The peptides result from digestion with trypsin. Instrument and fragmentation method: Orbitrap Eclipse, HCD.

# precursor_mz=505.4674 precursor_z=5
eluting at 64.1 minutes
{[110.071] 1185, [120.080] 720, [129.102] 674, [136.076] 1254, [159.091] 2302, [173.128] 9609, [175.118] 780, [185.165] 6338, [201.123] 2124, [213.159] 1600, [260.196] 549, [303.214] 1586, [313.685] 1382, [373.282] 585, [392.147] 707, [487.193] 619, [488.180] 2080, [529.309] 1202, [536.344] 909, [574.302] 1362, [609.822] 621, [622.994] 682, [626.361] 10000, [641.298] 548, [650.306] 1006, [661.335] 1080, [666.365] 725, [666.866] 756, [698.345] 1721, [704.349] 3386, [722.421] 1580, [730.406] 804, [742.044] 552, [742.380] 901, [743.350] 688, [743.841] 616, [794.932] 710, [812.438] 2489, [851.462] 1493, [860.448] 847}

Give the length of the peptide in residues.
Peptide length = 21 residues.

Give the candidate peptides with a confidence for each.
VISLEDFMEKLAPTHWPPEKR
Confidence: 99%

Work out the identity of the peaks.
- y1+, 175.118
- y2+, 303.214
- y4+, 529.309
- y5+, 626.361
- y5++, 313.685
- y6+, 812.438
- y9++, 574.302
- y10++, 609.822
- y11++, 666.365
- y12++, 730.406
- y13++, 794.932
- y14++, 860.448
- y15+++, 622.994
- y16+++, 661.335
- y17+++, 704.349
- y18+++, 742.044
- b2+, 213.159
- a2+, 185.165
- int(IS-CO), 173.128
- int(IS), 201.123
- int(EDF), 392.147
- imm(H), 110.071
- imm(F), 120.080
- imm(W), 159.091
- y11++ isotope, 666.866
- y18+++ isotope, 742.380